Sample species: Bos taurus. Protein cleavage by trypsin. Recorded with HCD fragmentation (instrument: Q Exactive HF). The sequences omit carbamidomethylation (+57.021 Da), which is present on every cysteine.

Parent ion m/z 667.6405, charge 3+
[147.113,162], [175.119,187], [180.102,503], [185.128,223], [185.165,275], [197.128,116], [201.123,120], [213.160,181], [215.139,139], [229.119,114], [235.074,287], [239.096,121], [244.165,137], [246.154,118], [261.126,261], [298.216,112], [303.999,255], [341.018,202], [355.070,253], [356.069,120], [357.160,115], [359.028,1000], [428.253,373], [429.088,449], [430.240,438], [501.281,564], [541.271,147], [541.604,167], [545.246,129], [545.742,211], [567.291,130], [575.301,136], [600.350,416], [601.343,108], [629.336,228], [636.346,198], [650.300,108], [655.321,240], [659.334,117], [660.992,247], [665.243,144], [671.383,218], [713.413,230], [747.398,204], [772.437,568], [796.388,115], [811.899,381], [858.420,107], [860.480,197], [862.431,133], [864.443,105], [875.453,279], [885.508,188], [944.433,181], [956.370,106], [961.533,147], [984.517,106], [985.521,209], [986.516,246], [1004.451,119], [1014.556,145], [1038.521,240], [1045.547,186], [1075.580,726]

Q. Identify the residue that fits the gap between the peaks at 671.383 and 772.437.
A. Measured gap 101.054 versus residue mass 101.048: a match to threonine (T).

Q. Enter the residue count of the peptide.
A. Residue count: 18.

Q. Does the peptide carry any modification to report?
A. Yes: oxidation on M2.

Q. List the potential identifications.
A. SM[Oxidation]VDDTYQCLTAVAGTPR (confident)

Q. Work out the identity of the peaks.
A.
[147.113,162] ?, [175.119,187] y1, [180.102,503] ?, [185.128,223] ?, [185.165,275] ?, [197.128,116] ?, [201.123,120] ?, [213.160,181] ?, [215.139,139] ?, [229.119,114] ?, [235.074,287] b2, [239.096,121] ?, [244.165,137] ?, [246.154,118] ?, [261.126,261] ?, [298.216,112] ?, [303.999,255] ?, [341.018,202] ?, [355.070,253] ?, [356.069,120] ?, [357.160,115] ?, [359.028,1000] ?, [428.253,373] ?, [429.088,449] ?, [430.240,438] y4, [501.281,564] y5, [541.271,147] ?, [541.604,167] ?, [545.246,129] ?, [545.742,211] ?, [567.291,130] ?, [575.301,136] ?, [600.350,416] y6, [601.343,108] ?, [629.336,228] ?, [636.346,198] ?, [650.300,108] ?, [655.321,240] ?, [659.334,117] ?, [660.992,247] ?, [665.243,144] b6, [671.383,218] y7, [713.413,230] ?, [747.398,204] ?, [772.437,568] y8, [796.388,115] ?, [811.899,381] ?, [858.420,107] ?, [860.480,197] ?, [862.431,133] ?, [864.443,105] ?, [875.453,279] ?, [885.508,188] y9, [944.433,181] ?, [956.370,106] b8, [961.533,147] ?, [984.517,106] ?, [985.521,209] ?, [986.516,246] ?, [1004.451,119] ?, [1014.556,145] ?, [1038.521,240] ?, [1045.547,186] y10, [1075.580,726] ?
Likely co-fragmented peptide: IM[Oxidation]NTFSVVPSPK, 2+, precursor 668.35. Ions: y1 147.113, y2 244.165, b2 261.126, y4 428.253, y7 713.413, y9 961.533, y10 1075.580